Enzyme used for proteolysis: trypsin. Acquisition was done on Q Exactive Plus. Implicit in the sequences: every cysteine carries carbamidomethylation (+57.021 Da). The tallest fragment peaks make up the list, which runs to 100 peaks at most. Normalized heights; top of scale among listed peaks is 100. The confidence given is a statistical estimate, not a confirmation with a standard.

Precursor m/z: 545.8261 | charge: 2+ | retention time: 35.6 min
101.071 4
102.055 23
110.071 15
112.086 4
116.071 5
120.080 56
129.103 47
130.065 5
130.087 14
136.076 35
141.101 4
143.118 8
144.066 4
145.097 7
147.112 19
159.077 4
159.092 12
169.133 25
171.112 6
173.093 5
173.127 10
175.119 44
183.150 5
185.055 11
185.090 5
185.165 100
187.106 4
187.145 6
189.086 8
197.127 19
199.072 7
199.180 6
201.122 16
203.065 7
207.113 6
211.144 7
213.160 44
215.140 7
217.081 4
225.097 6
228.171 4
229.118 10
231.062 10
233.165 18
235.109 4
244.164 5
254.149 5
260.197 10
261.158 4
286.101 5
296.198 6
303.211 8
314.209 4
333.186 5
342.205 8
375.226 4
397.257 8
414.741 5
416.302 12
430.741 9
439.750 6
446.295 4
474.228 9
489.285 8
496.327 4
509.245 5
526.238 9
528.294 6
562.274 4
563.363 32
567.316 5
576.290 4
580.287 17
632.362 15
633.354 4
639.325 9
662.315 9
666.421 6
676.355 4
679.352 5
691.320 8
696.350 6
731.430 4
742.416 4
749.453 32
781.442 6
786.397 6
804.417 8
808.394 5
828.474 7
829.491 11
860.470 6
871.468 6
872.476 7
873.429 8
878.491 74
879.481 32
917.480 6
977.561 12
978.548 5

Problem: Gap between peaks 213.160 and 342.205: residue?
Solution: Here the gap is 129.045, a match for glutamate (E) with its residue mass of 129.043.

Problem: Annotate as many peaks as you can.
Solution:
102.055  immonium E
112.086  immonium R-NH3
120.080  immonium F
159.092  immonium W
175.119  y1
185.165  a2
213.160  b2
303.211  y2
314.209  a3
342.205  b3
375.226  y5(2+)
416.302  y3
430.741  y6-H2O(2+)
439.750  y6(2+)
489.285  y7(2+)
563.363  y4
749.453  y5
860.470  y6-H2O
878.491  y6
977.561  y7

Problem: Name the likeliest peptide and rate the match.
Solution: LVEWFIKR, 0.99

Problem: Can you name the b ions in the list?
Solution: b2 and b3.

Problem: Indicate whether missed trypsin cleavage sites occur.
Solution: It contains 1, located after K7.

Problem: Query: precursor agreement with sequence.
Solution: Error +3.8 ppm vs. calculated m/z 545.8240.